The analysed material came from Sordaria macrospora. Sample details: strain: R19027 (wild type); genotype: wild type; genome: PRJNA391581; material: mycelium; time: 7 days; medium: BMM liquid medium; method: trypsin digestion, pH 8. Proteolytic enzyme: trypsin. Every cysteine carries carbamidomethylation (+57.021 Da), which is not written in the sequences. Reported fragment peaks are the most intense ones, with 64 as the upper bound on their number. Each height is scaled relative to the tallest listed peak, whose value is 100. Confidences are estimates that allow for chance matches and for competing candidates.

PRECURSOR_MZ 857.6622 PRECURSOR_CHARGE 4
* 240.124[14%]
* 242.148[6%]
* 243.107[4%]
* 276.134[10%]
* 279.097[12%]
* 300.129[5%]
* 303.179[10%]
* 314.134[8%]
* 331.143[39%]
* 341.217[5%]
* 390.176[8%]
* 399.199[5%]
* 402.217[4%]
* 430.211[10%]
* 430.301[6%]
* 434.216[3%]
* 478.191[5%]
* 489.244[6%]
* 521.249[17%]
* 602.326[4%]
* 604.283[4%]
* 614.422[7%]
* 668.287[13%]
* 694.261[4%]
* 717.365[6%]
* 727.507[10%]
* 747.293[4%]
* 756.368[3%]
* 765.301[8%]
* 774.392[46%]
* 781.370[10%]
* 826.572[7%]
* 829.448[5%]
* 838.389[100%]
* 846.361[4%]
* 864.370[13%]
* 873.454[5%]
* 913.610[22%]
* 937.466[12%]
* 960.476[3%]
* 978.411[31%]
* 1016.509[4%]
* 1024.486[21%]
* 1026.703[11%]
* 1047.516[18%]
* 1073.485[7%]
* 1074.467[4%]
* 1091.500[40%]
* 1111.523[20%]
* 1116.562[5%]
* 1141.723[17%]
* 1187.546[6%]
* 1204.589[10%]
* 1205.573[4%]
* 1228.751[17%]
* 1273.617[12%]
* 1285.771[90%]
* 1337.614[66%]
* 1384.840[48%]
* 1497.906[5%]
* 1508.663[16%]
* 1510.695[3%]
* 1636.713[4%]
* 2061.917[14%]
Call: YDAQTDAVNIIFQNVVQGNPESSVGLM[Oxidation]SMAGR
Confidence: 99%
Molecular formula: C145H231N41O51S2
Explained intensity: 62%
From protein: VWFA domain-containing protein (SMACR_00467, A0A8S9A381)
Order taken from the database: Y1-D2, A3-Q4, T5-D6, F12-V16, G18-N19, P20-E21, A30-R32
Annotated peaks: 243.107 internal QN, 276.134 internal FQ, 279.097 b2, 300.129 internal QGN, 303.179 y3, 314.134 internal PES, 341.217 internal NII, 390.176 internal FQN, 399.199 internal VQGN, 434.216 y4, 478.191 b4, 489.244 internal FQNV, 521.249 y5, 604.283 y6-CH4SO, 668.287 y6, 694.261 b6, 717.365 y7-CH4SO, 747.293 b7-H2O, 765.301 b7, 774.392 y8-CH4SO, 781.370 y7, 838.389 y8, 846.361 b8-H2O, 864.370 b8, 873.454 y9-CH4SO, 937.466 y9, 978.411 b9, 1024.486 y10, 1047.516 y11-CH4SO, 1073.485 b10-H2O, 1074.467 b10-NH3, 1091.500 b10, 1111.523 y11, 1187.546 b11-NH3, 1204.589 b11, 1273.617 y24-H2O²⁺, 1337.614 y13, 1508.663 y15, 1636.713 y16
Likely co-fragmented peptide: GCIVGSDLSVLALAIVK [z=2] - 331.143 b3, 430.211 b4, 430.301 y4, 614.422 y6, 727.507 y7, 826.572 y8, 913.610 y9, 1141.723 y11, 1228.751 y12, 1285.771 y13, 1384.840 y14